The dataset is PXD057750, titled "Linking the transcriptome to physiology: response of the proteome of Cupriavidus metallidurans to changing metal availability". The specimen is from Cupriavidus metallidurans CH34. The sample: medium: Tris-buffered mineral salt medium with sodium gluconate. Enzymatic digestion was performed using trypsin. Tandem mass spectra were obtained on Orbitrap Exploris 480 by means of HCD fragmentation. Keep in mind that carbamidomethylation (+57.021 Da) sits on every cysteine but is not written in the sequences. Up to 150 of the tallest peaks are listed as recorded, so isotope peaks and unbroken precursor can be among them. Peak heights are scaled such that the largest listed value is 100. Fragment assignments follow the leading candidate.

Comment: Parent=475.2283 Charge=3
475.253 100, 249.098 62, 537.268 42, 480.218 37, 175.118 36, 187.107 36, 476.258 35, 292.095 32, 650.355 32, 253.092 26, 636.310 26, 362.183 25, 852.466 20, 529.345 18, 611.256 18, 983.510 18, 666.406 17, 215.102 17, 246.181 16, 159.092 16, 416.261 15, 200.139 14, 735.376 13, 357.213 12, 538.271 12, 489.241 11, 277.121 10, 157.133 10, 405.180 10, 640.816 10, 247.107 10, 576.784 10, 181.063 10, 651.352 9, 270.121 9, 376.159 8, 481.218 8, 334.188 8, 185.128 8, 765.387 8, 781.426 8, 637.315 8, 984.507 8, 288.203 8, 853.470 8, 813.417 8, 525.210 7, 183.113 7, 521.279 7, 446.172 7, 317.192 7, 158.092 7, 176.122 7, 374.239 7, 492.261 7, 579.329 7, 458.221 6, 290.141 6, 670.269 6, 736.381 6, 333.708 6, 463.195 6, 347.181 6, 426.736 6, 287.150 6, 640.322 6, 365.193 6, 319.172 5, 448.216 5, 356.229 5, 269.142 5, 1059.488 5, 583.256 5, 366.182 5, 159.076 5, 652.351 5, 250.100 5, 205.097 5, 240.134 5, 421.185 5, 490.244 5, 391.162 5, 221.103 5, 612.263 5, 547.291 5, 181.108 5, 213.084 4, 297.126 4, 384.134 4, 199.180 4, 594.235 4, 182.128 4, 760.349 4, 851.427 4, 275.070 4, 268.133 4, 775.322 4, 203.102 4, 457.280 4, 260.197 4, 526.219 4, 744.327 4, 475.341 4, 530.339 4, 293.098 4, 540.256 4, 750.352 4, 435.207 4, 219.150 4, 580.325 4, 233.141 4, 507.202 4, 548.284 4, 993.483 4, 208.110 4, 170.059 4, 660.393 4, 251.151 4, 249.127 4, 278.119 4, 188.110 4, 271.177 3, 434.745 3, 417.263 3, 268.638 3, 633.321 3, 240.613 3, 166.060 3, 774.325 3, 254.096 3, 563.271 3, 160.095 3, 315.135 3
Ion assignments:
mz,ion
200.139,a2
240.613,b4++
246.181,y2
347.181,b3-H2O
356.229,y3-H2O
357.213,y3-NH3
365.193,b3
374.239,y3
457.280,y4-CH4SO
463.195,b4-NH3
480.218,b4
481.218,b4 isotope
521.279,y4
1059.488,y8
Peptide: NIHDM(+15.99)YLM(+15.99)QVK, 0.90
Modified residues: oxidation on M5 and oxidation on M8; Elemental formula: C61H98N16O19S2; Calculated mass: 1422.6636 Da; Error: -0.3 ppm; Explained intensity: 11%; From protein: ABC-type transporter, periplasmic component (Rmet_3518, Q1LHI6); Taxon: Cupriavidus metallidurans; Observed mass: 1422.663 Da
Likely also present: KQWMADHLQLR/3 at m/z 475.92, with y1 175.118, y2 288.203, y3 416.261, y4 529.345, y5 666.406, b6 760.349, y7 852.466, y8 983.510